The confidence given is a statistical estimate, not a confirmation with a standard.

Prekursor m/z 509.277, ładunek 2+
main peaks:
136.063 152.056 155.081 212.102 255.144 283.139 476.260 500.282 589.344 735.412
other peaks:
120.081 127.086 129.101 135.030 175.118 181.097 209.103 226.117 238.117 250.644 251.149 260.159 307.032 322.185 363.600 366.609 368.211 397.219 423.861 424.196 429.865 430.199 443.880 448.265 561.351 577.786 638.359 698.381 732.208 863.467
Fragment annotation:
260.159	y2
397.219	y3
638.359	y6
735.412	y7
368.211	y7²⁺
863.467	y9
155.081	b2
212.102	b3
283.139	b4
127.086	a2
255.144	a4
226.117	int PGA
322.185	int LAH
476.260	int PGLAH
589.344	int PGLAHL
Peptide candidates:
1. GPGAPGLAHLQ, probability 99%
Elemental formula: C45H72N14O13; Calculated mass: 1016.5403 Da; Cleavages seen: 6 of 10; Source protein: Mediator of DNA damage checkpoint protein 1 (MDC1, Q14676); Position in protein: 360-370; Organism: Homo sapiens; Measured neutral mass: 1016.539 Da

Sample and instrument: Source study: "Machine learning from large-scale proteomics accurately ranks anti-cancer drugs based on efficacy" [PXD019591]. The sample analysed here came from Homo sapiens. Experimental condition: material: cancer cell line. The digesting enzyme was trypsin. The peptides were measured on Q Exactive Plus.